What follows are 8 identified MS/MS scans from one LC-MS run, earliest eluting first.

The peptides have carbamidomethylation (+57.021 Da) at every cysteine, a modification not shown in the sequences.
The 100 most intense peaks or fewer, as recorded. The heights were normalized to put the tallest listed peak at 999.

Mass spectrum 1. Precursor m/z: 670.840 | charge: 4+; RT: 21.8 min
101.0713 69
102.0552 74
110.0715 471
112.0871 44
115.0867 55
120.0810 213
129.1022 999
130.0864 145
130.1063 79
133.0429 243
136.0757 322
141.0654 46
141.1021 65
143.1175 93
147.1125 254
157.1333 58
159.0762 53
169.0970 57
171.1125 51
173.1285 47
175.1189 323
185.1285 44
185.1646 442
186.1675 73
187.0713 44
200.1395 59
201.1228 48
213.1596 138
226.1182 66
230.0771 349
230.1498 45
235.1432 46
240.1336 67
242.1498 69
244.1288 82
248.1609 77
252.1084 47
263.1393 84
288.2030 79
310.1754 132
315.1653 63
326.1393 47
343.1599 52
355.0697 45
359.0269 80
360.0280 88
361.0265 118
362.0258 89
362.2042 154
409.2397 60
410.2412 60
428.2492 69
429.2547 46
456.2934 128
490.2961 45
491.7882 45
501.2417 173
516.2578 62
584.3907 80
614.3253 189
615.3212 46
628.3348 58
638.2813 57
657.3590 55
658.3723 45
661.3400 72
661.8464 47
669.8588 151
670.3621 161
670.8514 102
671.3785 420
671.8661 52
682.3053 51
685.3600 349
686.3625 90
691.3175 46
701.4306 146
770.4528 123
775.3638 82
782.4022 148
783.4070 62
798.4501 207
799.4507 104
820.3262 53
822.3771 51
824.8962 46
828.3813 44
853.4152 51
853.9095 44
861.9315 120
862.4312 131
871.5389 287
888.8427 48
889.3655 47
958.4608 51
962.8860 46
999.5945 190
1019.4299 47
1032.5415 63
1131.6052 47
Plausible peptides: {"DRTQIAICPNNHEVHIYEKSGAK": "99%"}
Theoretical neutral mass: 2679.3187 Da | Measured neutral mass: 2679.331 Da
Fragment annotation:
* 129.10 = y1-H2O
* 110.07 = immonium H
* 685.36 = b6
* 136.08 = immonium Y
* 147.11 = y1
* 133.04 = immonium C(cam)
* 798.45 = b7
* 614.33 = b5
* 501.24 = b4
* 362.20 = y4
* 782.40 = y7
* 130.09 = y1-NH3
* 310.18 = y6 2+
* 862.43 = y15 2+ iso1
* 770.45 = a7
* 861.93 = y15 2+
* 799.45 = b7 iso1
* 686.36 = b6 iso1
* 775.36 = b13 2+
* 130.11 = y1-H2O iso1
* 102.06 = immonium E
* 101.07 = immonium Q
* 1032.54 = y9
* 783.41 = y7 iso1
* 200.14 = y2-H2O
* 958.46 = b8
* 853.42 = y15-NH3 2+
* 201.12 = y2-NH3
* 1131.61 = y10
* 824.90 = b14 2+
* 691.32 = PNNHEV internal
* 490.30 = y5
* 853.91 = y15-NH3 2+ iso1
* 112.09 = immonium R-NH3

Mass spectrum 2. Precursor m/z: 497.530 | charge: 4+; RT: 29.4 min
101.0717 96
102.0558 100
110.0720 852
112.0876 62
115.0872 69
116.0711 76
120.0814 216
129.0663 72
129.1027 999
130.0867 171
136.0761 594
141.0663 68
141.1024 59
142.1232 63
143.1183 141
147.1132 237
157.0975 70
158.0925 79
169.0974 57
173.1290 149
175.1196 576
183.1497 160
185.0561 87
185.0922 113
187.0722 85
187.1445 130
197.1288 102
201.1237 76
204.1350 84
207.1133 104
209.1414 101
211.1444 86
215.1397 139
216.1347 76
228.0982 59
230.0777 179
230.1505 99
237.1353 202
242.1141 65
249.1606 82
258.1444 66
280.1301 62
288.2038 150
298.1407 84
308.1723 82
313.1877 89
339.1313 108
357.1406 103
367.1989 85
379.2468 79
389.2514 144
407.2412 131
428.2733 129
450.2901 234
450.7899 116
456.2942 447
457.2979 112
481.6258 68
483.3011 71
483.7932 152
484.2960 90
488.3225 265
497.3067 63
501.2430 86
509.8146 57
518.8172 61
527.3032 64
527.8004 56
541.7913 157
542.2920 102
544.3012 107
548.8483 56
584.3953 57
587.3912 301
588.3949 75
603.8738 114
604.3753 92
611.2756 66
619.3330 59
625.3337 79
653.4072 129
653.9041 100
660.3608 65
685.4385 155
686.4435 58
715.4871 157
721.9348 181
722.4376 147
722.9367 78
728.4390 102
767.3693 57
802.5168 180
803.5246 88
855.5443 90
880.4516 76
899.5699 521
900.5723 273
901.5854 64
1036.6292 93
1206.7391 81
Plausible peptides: {"AN[+0.9840]GTTVHVGIHPSKVVITR": "90%"}
Theoretical neutral mass: 1986.1011 Da | Measured neutral mass: 1986.091 Da
Fragment annotation:
* 110.07 = immonium H
* 175.12 = y1
* 899.57 = y8
* 587.39 = y5
* 900.57 = y8 iso1
* 488.32 = y4
* 450.29 = y8 2+
* 721.93 = y13 2+
* 802.52 = y7
* 715.49 = y6
* 722.44 = y13 2+ iso1
* 389.25 = y3
* 407.24 = HVGI internal
* 653.41 = y12 2+
* 450.79 = y8 2+ iso1
* 603.87 = y11 2+
* 653.90 = y12 2+ iso1
* 1036.63 = y9
* 604.38 = y11 2+ iso1
* 313.19 = PSK internal
* 803.52 = y7 iso1
* 187.07 = b2
* 308.17 = GIH internal
* 1206.74 = y11
* 158.09 = y1-NH3
* 722.94 = y13 2+ iso2
* 588.39 = y5 iso1
* 481.63 = y13 3+
* 112.09 = immonium R-NH3
* 518.82 = y9 2+
* 509.81 = y9-H2O 2+

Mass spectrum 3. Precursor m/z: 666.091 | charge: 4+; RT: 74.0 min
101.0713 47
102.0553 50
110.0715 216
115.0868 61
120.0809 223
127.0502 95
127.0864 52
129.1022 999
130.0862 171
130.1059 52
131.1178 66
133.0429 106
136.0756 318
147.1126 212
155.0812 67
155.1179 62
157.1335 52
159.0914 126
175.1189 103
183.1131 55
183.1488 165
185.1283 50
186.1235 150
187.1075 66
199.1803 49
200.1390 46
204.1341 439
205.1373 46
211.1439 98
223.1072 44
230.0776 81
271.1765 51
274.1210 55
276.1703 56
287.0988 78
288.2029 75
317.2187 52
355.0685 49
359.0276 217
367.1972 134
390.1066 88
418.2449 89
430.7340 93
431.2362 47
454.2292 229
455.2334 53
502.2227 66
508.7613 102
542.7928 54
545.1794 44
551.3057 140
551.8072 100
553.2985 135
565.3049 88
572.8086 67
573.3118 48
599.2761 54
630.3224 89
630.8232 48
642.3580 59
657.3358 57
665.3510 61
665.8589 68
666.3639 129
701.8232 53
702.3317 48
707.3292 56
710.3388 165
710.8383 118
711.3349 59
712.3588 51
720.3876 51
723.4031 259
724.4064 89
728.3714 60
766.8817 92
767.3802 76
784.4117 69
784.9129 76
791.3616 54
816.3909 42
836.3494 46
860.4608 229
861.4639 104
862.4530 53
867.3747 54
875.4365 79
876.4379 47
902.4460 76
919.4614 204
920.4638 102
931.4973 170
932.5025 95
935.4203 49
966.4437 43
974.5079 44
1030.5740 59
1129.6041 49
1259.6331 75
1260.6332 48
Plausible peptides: {"KAAFKGDSGGPLLCN[+0.9840]NVAHGIVSYGK": "85%", "KAAFKGDSGGPLLCNN[+0.9840]VAHGIVSYGK": "15%"}
Same sequence; the site is what is uncertain.
Theoretical neutral mass: 2660.3381 Da | Measured neutral mass: 2660.335 Da
Fragment annotation, taking the likeliest candidate:
* 129.10 = y1-H2O
* 204.13 = y2
* 136.08 = immonium Y
* 723.40 = y7
* 454.23 = y4
* 860.46 = y8
* 120.08 = immonium F
* 110.07 = immonium H
* 147.11 = y1
* 919.46 = b10
* 130.09 = y1-NH3
* 931.50 = y9
* 183.15 = PL-CO internal
* 710.34 = y13 2+
* 186.12 = y2-H2O
* 553.30 = y5
* 367.20 = y3
* 710.84 = y13 2+ iso1
* 133.04 = immonium C(cam)
* 861.46 = y8 iso1
* 508.76 = b11 2+
* 920.46 = b10 iso1
* 211.14 = PL internal
* 932.50 = y9 iso1
* 430.73 = y8 2+
* 766.88 = y14 2+
* 418.24 = b4
* 630.32 = y12 2+
* 724.41 = y7 iso1
* 565.30 = b12 2+
* 390.11 = CN[+0.9840]N internal
* 230.08 = N[+0.9840]N internal
* 767.38 = y14 2+ iso1
* 1259.63 = y12
* 155.08 = GP internal
* 572.81 = y11 2+
* 187.11 = y2-NH3
* 711.33 = y13 2+ iso2
* 1030.57 = y10
* 276.17 = FK internal
* 274.12 = LC internal
* 183.11 = b2-NH3
* 701.82 = y13-NH3 2+
* 455.23 = y4 iso1
* 127.09 = b3-H2O 2+
* 130.11 = y1-H2O iso1
* 271.18 = b3
* 1129.60 = b12
* 1260.63 = y12 iso1
* 630.82 = y12 2+ iso1
* 573.31 = y11 2+ iso1
* 431.24 = y8 2+ iso1
* 200.14 = b2
* 205.14 = y2 iso1
* 816.39 = b16 2+

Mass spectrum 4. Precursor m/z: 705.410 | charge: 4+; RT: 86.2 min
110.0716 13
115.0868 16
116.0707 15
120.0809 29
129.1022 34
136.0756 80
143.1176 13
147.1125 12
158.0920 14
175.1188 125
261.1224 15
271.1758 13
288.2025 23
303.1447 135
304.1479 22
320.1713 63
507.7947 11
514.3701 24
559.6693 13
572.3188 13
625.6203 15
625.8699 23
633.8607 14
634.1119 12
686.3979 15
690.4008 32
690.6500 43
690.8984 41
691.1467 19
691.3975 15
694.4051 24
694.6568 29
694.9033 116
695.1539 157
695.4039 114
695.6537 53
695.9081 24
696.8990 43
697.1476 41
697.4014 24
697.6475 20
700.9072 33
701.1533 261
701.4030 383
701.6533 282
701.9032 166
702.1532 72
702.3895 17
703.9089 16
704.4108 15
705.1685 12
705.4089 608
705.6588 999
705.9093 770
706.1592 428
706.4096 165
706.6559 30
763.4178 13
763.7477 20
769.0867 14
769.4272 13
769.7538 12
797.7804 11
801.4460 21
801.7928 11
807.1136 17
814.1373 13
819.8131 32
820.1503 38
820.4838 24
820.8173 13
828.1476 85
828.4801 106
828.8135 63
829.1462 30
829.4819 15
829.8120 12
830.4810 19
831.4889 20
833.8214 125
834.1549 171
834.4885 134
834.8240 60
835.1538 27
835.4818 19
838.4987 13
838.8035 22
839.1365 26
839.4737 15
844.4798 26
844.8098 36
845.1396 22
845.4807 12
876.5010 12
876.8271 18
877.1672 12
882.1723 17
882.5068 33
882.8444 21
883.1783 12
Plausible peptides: {"YRPGTVALREIRRYQKSTELLIR": "99%"}
Theoretical neutral mass: 2817.6090 Da | Measured neutral mass: 2817.611 Da
Fragment annotation:
* 705.66 = p 4+ iso1
* 705.91 = p 4+ iso2
* 705.41 = p 4+
* 706.16 = p 4+ iso3
* 701.40 = p-NH3 4+ iso1
* 701.65 = p-NH3 4+ iso2
* 701.15 = p-NH3 4+
* 834.15 = y21 3+ iso1
* 701.90 = p-NH3 4+ iso3
* 303.14 = b2-NH3
* 834.49 = y21 3+ iso2
* 175.12 = y1
* 833.82 = y21 3+
* 694.90 = y11-H2O 2+
* 695.40 = y11-H2O 2+ iso1
* 136.08 = immonium Y
* 320.17 = b2
* 834.82 = y21 3+ iso3
* 844.81 = b21 3+ iso1
* 700.91 = p-H2O 4+
* 882.51 = b22 3+ iso1
* 844.48 = b21 3+
* 695.91 = y11-H2O 2+ iso2
* 514.37 = y4
* 625.87 = y21 4+ iso1
* 288.20 = y2
* 304.15 = b2-NH3 iso1
* 845.14 = b21 3+ iso2
* 882.84 = b22 3+ iso2
* 831.49 = y7
* 882.17 = b22 3+
* 625.62 = y21 4+
* 769.09 = b19 3+
* 158.09 = y1-NH3
* 572.32 = b10 2+
* 769.43 = b19 3+ iso1
* 838.50 = y13 2+
* 271.18 = y2-NH3
* 845.48 = b21 3+ iso3
* 883.18 = b22 3+ iso3
* 507.79 = b9 2+

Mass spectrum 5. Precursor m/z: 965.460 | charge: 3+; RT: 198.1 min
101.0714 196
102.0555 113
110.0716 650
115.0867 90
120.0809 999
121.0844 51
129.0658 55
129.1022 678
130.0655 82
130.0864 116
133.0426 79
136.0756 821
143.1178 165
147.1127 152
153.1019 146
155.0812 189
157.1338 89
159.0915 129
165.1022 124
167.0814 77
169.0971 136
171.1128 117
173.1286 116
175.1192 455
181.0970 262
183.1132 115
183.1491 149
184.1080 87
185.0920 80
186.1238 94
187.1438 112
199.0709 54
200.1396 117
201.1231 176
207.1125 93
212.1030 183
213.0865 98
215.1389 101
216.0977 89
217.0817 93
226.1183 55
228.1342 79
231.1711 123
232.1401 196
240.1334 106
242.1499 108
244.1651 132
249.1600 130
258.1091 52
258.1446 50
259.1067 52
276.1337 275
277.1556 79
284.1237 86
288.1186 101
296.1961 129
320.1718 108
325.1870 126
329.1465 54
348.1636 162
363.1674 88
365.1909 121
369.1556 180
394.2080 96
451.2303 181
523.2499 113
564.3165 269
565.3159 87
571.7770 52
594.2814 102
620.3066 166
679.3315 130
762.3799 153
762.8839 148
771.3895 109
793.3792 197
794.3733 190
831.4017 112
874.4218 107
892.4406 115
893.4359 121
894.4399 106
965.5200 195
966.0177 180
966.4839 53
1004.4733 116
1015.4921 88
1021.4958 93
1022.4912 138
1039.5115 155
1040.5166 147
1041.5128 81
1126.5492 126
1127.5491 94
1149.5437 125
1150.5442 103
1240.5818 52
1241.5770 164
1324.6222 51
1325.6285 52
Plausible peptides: {"QVHPDTGISSKAMGIMN[+0.9840]SFVNDIFER": "85%"}
Theoretical neutral mass: 2893.3739 Da | Measured neutral mass: 2893.358 Da
Fragment annotation:
* 120.08 = immonium F
* 110.07 = immonium H
* 175.12 = y1
* 564.32 = y4
* 793.38 = y6
* 101.07 = a1
* 451.23 = y3
* 1241.58 = y10
* 348.16 = b3-NH3
* 1039.51 = y8
* 1040.52 = y8 iso1
* 1022.49 = b10
* 679.33 = y5
* 1126.55 = y9
* 365.19 = b3
* 893.44 = y7 iso1
* 200.14 = a2
* 1004.47 = b10-H2O
* 892.44 = y7
* 102.06 = immonium E
* 831.40 = b8-NH3
* 240.13 = GIS-H2O internal
* 894.44 = y7 iso2
* 1127.55 = y9 iso1
* 1021.50 = y8-H2O
* 565.32 = y4 iso1
* 1041.51 = y8 iso2
* 228.13 = b2
* 226.12 = y3 2+
* 329.15 = VND internal
* 1325.63 = y24-NH3 2+
* 121.08 = immonium F iso1
* 258.14 = GIS internal

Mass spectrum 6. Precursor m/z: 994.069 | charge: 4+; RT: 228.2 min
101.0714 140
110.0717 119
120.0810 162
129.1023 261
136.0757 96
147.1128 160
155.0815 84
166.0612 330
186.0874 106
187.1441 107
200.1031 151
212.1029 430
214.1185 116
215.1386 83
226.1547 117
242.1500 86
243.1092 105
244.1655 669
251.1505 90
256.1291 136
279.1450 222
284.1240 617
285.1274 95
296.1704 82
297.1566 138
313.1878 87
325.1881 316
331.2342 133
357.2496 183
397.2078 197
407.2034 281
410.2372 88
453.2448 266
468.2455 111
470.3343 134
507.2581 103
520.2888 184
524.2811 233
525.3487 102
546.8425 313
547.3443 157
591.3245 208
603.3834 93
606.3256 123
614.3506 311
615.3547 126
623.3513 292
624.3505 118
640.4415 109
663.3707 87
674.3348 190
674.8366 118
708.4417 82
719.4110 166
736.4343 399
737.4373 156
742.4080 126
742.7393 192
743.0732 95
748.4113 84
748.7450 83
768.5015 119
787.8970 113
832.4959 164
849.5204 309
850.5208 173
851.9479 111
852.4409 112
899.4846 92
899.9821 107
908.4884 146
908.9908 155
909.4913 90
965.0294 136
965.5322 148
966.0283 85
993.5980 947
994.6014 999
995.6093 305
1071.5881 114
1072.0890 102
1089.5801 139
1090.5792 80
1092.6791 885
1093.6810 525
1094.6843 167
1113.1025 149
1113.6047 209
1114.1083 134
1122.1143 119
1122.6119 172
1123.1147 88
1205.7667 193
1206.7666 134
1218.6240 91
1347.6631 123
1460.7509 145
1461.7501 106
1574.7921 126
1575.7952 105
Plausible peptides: {"[+42.0106]-HLQLAVRNDEELNKLLGGVTIAQGGVLPNIQAVLLPK": "99%"}
Theoretical neutral mass: 3972.2524 Da | Measured neutral mass: 3972.247 Da
Fragment annotation:
* 1092.68 = y10
* 244.17 = y2
* 1093.68 = y10 iso1
* 325.19 = LPN internal
* 546.84 = y10 2+
* 623.35 = PNIQAV internal
* 453.24 = PNIQ internal
* 129.10 = y1-H2O
* 524.28 = PNIQA internal
* 1113.60 = b20-H2O 2+ iso1
* 1205.77 = y11
* 674.33 = b11 2+
* 357.25 = y3
* 1122.61 = b20 2+ iso1
* 1094.68 = y10 iso2
* 147.11 = y1
* 547.34 = y10 2+ iso1
* 908.99 = b15 2+ iso1
* 1113.10 = b20-H2O 2+
* 965.53 = b16 2+ iso1
* 908.49 = b15 2+
* 1460.75 = b12
* 101.07 = immonium Q
* 1089.58 = b9
* 965.03 = b16 2+
* 1206.77 = y11 iso1
* 470.33 = y4
* 1114.11 = b20-H2O 2+ iso2
* 1574.79 = b13
* 1347.66 = b11
* 1122.11 = b20 2+
* 768.50 = y7
* 110.07 = immonium H
* 624.35 = PNIQAV internal iso1
* 674.84 = b11 2+ iso1
* 226.15 = y2-H2O
* 214.12 = GGV internal
* 1071.59 = b19 2+
* 787.90 = b13 2+
* 851.95 = b14 2+
* 640.44 = y6
* 899.98 = b15-H2O 2+ iso1
* 1461.75 = b12 iso1
* 1575.80 = b13 iso1
* 243.11 = QGG internal
* 1072.09 = b19 2+ iso1
* 603.38 = y11 2+
* 899.48 = b15-H2O 2+
* 1218.62 = b10
* 909.49 = b15 2+ iso2
* 1123.11 = b20 2+ iso2
* 313.19 = QLA internal
* 966.03 = b16 2+ iso2
* 748.41 = b20 3+
* 748.75 = b20 3+ iso1
* 1090.58 = b9 iso1

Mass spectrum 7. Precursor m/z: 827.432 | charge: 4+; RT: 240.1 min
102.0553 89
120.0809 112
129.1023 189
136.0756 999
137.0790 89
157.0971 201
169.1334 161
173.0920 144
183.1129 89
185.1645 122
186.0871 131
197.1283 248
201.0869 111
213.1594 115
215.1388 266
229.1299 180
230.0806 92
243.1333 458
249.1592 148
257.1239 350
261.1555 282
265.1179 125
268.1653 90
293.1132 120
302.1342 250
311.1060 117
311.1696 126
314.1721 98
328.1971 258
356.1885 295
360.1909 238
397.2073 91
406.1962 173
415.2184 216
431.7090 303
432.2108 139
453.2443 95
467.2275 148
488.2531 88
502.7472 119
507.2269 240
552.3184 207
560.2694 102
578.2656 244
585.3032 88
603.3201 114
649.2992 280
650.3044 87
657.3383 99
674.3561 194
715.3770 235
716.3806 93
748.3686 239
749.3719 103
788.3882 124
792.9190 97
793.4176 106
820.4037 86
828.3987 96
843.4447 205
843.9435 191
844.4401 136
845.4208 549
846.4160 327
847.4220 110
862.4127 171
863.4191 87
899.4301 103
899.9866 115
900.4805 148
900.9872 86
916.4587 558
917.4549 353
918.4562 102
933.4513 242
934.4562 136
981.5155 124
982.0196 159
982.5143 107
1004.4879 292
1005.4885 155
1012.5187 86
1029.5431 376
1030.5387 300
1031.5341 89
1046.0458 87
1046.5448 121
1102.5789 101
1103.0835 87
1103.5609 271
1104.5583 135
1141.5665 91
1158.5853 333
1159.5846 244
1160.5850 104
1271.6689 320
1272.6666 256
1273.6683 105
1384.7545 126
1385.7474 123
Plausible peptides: {"VGAGAPVYM[+15.9949]AAVLEYLTAEILELAGNAARDNK": "99%"}
Theoretical neutral mass: 3305.6966 Da | Measured neutral mass: 3305.699 Da
Fragment annotation:
* 136.08 = immonium Y
* 916.46 = y9
* 845.42 = y8
* 243.13 = LE internal
* 1029.54 = y10
* 917.45 = y9 iso1
* 257.12 = NAA internal
* 1158.59 = y11
* 1271.67 = y12
* 1030.54 = y10 iso1
* 356.19 = b5
* 1004.49 = b11
* 261.16 = y2
* 649.30 = PVYM[+15.9949]AA internal
* 1103.56 = b12
* 215.14 = LT internal
* 328.20 = a5
* 1272.67 = y12 iso1
* 302.13 = TAE internal
* 197.13 = PV internal
* 578.27 = PVYM[+15.9949]A internal
* 1159.58 = y11 iso1
* 933.45 = b10
* 507.23 = PVYM[+15.9949] internal
* 360.19 = PVY internal
* 715.38 = b8
* 415.22 = LTAE internal
* 552.32 = b7
* 843.44 = y16 2+
* 157.10 = b2
* 674.36 = y6
* 843.94 = y16 2+ iso1
* 129.10 = a2
* 406.20 = LEY internal
* 862.41 = b9
* 169.13 = PV-CO internal
* 982.02 = y18 2+ iso1
* 1005.49 = b11 iso1
* 900.48 = y17 2+ iso1
* 173.09 = TA internal
* 844.44 = y16 2+ iso2
* 934.46 = b10 iso1
* 1104.56 = b12 iso1
* 186.09 = NA internal
* 1384.75 = y13
* 265.12 = EY-CO internal
* 981.52 = y18 2+
* 1385.75 = y13 iso1
* 185.16 = VL-CO internal
* 1046.54 = y19 2+ iso1
* 293.11 = EY internal
* 311.11 = YM[+15.9949] internal
* 213.16 = VL internal
* 899.99 = y17 2+
* 603.32 = y5
* 201.09 = AE internal
* 982.51 = y18 2+ iso2
* 793.42 = y15 2+ iso1
* 1273.67 = y12 iso2
* 1160.59 = y11 iso2
* 899.43 = y9-NH3
* 918.46 = y9 iso2
* 1102.58 = y20 2+
* 314.17 = AEI internal
* 792.92 = y15 2+
* 453.24 = b6
* 716.38 = b8 iso1
* 1141.57 = y11-NH3
* 268.17 = APV internal
* 102.06 = immonium E
* 1031.53 = y10 iso2
* 137.08 = immonium Y iso1
* 1046.05 = y19 2+
* 650.30 = PVYM[+15.9949]AA internal iso1
* 1103.08 = y20 2+ iso1
* 863.42 = b9 iso1
* 900.99 = y17 2+ iso2
* 1012.52 = y10-NH3

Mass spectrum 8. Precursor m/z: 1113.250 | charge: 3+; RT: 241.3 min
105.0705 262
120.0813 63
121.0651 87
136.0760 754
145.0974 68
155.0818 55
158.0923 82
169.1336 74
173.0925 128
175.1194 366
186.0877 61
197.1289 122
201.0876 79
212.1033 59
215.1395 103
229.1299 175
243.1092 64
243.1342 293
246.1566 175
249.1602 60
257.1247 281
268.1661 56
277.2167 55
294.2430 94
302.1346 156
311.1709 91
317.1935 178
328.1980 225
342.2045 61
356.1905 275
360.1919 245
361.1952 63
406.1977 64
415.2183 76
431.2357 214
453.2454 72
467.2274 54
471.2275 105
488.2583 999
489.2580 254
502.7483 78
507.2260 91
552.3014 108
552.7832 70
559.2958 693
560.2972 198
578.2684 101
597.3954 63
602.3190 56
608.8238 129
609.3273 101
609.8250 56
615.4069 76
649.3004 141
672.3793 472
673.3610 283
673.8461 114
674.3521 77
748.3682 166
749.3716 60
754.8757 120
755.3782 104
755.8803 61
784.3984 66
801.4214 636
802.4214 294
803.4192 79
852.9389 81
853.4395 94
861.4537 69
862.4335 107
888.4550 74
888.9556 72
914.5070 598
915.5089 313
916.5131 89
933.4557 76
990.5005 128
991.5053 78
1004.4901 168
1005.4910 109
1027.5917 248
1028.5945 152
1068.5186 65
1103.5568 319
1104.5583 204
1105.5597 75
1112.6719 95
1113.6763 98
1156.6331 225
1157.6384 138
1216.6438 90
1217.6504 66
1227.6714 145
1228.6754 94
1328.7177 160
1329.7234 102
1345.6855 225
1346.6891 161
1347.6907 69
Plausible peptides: {"[+43.0058]-YRIGVGAPVYMAAVLEYLTAEILELAGNAAR": "90%"}
Theoretical neutral mass: 3336.7540 Da | Measured neutral mass: 3336.728 Da
Fragment annotation:
* 488.26 = y5
* 136.08 = immonium Y
* 559.30 = y6
* 801.42 = y8
* 914.51 = y9
* 672.38 = y7
* 175.12 = y1
* 915.51 = y9 iso1
* 802.42 = y8 iso1
* 243.13 = LE internal
* 257.12 = NAA internal
* 356.19 = LAGN internal
* 489.26 = y5 iso1
* 1027.59 = y10
* 360.19 = PVY internal
* 1156.63 = y11
* 431.24 = y4
* 560.30 = y6 iso1
* 317.19 = y3
* 229.13 = y2-NH3
* 246.16 = y2
* 1328.72 = y13
* 302.13 = TAE internal
* 1028.59 = y10 iso1
* 1227.67 = y12
* 1157.64 = y11 iso1
* 173.09 = TA internal
* 197.13 = PV internal
* 471.23 = y5-NH3
* 215.14 = LT internal
* 1329.72 = y13 iso1
* 1228.68 = y12 iso1
* 916.51 = y9 iso2
* 158.09 = y1-NH3
* 803.42 = y8 iso2
* 201.09 = AE internal
* 415.22 = LTAE internal
* 169.13 = PV-CO internal
* 145.10 = TA-CO internal
* 784.40 = y8-NH3
* 243.11 = AGN internal
* 406.20 = LEY internal
* 361.20 = PVY internal iso1
* 342.20 = VLE internal
* 186.09 = NA internal
* 268.17 = APV internal
* 155.08 = TA-H2O internal

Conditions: Sample: Homo sapiens. Recorded for this sample: material: peripheral blood mononuclear cells; treatment: inflammatory stimulation plus dexamethasone; extract: nuclear proteins; method: Q Exactive LC-MS/MS. Enzyme: trypsin. The experiment used HCD for fragmentation.